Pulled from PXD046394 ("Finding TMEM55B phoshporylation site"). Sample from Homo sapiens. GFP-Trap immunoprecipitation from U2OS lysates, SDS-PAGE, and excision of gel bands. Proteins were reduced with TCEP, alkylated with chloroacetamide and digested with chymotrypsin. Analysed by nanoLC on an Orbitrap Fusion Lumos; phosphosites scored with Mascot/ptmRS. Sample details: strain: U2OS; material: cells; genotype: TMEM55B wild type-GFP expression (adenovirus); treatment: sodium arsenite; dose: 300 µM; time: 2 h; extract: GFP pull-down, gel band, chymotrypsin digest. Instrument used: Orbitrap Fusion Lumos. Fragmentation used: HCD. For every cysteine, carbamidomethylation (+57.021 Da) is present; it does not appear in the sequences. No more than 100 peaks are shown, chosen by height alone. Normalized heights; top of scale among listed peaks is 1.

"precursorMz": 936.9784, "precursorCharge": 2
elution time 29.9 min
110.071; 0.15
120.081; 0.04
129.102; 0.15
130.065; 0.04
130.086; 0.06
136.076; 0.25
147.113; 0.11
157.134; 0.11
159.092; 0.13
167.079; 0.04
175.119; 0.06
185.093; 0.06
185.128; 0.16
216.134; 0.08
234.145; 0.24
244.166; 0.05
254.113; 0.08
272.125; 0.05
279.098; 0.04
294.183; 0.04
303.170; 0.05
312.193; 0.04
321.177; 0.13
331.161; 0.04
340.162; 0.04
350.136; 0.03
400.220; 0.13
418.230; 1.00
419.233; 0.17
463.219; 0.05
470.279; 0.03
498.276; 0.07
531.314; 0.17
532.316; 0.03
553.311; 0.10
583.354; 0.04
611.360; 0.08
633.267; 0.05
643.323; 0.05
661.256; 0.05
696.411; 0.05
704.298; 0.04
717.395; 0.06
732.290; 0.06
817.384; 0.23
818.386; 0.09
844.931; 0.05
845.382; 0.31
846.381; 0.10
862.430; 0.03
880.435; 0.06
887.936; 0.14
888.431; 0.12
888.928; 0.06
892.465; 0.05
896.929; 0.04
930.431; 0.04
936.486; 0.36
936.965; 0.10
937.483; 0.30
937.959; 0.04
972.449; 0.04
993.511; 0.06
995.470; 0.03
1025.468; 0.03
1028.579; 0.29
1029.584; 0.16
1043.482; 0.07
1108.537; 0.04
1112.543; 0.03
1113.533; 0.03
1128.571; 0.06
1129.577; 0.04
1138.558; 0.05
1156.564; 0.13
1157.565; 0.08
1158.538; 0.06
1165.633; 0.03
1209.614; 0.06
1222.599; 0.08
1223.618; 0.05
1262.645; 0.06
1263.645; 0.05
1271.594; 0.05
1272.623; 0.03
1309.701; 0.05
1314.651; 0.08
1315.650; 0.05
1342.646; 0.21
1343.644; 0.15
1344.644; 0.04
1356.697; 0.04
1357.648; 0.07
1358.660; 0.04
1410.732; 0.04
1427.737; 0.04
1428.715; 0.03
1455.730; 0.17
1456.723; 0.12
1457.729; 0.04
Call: IAYDTSGHPTLWLPSSK - confident, 99%
Calculated monoisotopic mass: 1871.9418 Da
Error: +0.3 ppm
Matched intensity: 69%
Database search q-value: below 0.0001
Measured neutral mass: 1871.942 Da
Order not fixed by the main ion series: Y3-D4, S6-G7, P9-T10
Explained peaks: y1 = 147.113, y2 = 234.145, y3 = 321.177, y4 = 418.230, y5 = 531.314, y6 = 717.395, y9 = 1028.579, y10 = 1165.633, y12 = 1309.701, y13 = 1410.732, y16 2+ = 880.435, b2 = 185.128, b4 = 463.219, b8 = 845.382, b10 = 1043.482, b11 = 1156.564, b12 = 1342.646, b13 = 1455.730, y1-H2O = 129.102, y1-NH3 = 130.086, y2-H2O = 216.134, y3-H2O = 303.170, y4-H2O = 400.220, b10-H2O = 1025.468, b11-H2O = 1138.558, a2 = 157.134, a8 = 817.384, a11 = 1128.571, a12 = 1314.651, a13 = 1427.737, int(PS) = 185.093, int(PSS-H2O) = 254.113, int(PSS) = 272.125, int(YD) = 279.098, int(PTL-H2O) = 294.183, int(PTL) = 312.193, int(AYD) = 350.136, int(PTLW) = 498.276, int(PTLWL) = 611.360, H immonium = 110.071, Y immonium = 136.076, W immonium = 159.092, y4 M+1 = 419.233, y5 M+1 = 532.316, a8 M+1 = 818.386, b8 M+1 = 846.381, y9 M+1 = 1029.584, a11 M+1 = 1129.577, b11 M+1 = 1157.565, a12 M+1 = 1315.650, b12 M+1 = 1343.644, b12 M+2 = 1344.644, b13 M+1 = 1456.723, b13 M+2 = 1457.729